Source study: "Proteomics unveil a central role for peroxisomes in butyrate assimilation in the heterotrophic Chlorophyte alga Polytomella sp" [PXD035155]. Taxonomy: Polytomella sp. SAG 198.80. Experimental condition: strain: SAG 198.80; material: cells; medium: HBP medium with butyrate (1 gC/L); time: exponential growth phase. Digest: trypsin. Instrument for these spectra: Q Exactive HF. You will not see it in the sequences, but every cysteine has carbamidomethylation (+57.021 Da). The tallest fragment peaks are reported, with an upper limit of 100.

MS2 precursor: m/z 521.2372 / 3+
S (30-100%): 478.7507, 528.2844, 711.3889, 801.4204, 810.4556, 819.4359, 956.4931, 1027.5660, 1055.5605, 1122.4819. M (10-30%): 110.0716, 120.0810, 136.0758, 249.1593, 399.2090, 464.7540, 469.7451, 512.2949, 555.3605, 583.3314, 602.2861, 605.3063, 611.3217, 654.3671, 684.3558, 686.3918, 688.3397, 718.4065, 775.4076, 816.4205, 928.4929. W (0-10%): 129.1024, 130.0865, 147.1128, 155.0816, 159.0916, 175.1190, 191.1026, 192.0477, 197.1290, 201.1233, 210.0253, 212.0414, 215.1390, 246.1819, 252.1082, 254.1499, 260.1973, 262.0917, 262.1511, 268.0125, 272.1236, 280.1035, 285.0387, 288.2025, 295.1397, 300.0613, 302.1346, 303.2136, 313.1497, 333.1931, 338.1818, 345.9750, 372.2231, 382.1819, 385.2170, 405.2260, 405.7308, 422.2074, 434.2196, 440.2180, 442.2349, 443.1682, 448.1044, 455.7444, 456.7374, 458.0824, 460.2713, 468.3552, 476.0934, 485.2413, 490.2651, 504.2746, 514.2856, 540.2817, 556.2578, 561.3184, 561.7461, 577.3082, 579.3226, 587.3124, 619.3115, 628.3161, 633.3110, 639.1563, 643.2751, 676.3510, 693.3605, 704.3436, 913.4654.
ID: (ac)-M(ox)SNNTTSNALAHSR (85%)
Modifications: acetylation on the N-terminus and oxidation on M1
Share of listed intensity explained: 16%
Backbone bonds with an ion: 6 of 13
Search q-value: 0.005
Protein: Uncharacterized protein (PPAR00522_LOCUS5621, A0A7S0UV72)
Protein positions: 2-15
Measured neutral mass: 1560.690 Da
Peak annotations:
175.1190 y1
262.1511 y2
399.2090 y3
583.3314 y5
654.3671 y6
956.4931 y9
478.7507 y9²⁺
382.1819 y3-NH3
191.1026 y3-H2O²⁺
469.7451 y9-H2O²⁺
110.0716 Imm-H
Another precursor seems to contribute: RLDGYLTHVPSQTA (3+, m/z 519.94): b3 385.2170, b5 605.3063, b7 819.4359, b9 1055.5605